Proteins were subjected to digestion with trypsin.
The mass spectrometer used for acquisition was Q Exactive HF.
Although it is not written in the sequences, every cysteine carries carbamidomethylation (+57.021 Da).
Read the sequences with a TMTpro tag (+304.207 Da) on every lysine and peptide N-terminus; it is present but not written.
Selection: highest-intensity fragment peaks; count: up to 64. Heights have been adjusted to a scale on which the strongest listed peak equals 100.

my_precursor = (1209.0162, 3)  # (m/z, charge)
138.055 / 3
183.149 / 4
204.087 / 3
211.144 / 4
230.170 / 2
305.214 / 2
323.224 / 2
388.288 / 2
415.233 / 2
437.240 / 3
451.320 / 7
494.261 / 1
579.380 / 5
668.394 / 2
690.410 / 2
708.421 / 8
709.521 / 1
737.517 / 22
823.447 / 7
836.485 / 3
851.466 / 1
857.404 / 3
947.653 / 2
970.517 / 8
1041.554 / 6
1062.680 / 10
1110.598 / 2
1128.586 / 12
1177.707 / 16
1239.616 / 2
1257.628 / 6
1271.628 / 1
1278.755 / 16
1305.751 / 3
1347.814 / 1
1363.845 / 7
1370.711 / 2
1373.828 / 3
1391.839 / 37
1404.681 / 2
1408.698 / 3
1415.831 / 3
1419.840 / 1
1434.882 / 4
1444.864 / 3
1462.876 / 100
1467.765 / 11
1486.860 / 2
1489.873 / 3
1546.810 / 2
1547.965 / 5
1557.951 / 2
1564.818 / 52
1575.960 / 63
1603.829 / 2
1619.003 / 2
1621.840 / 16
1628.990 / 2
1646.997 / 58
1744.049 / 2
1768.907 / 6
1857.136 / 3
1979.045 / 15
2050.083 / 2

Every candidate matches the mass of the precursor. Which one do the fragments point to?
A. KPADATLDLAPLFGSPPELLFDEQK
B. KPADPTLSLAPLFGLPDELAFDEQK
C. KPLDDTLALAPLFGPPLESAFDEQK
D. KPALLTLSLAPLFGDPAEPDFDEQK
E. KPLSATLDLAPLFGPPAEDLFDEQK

Answer: C, KPLDDTLALAPLFGPPLESAFDEQK. In terms of matched b and y ions, the counts are 6 for A, 7 for B, 26 for C, 6 for D and 10 for E.

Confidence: 0.99
Peak assignments:
183.149: internal PL-CO
211.144: internal PL
305.214: whole tag
415.233: internal PLFG
437.240: internal PPLE
451.320: y1
579.380: y2
690.410: y3-H2O
708.421: y3
709.521: a1
737.517: b1
823.447: y4
947.653: b3
970.517: y5
1041.554: y6
1062.680: b4
1128.586: y7
1177.707: b5
1239.616: y8-H2O
1257.628: y8
1278.755: b6
1363.845: a7
1370.711: y9
1373.828: b7-H2O
1391.839: b7
1434.882: a8
1444.864: b8-H2O
1462.876: b8
1467.765: y10
1546.810: y11-H2O
1547.965: a9
1557.951: b9-H2O
1564.818: y11
1575.960: b9
1603.829: y12-H2O
1619.003: a10
1621.840: y12
1628.990: b10-H2O
1646.997: b10
1744.049: b11
1768.907: y13
1857.136: b12
1979.045: y15
2050.083: y16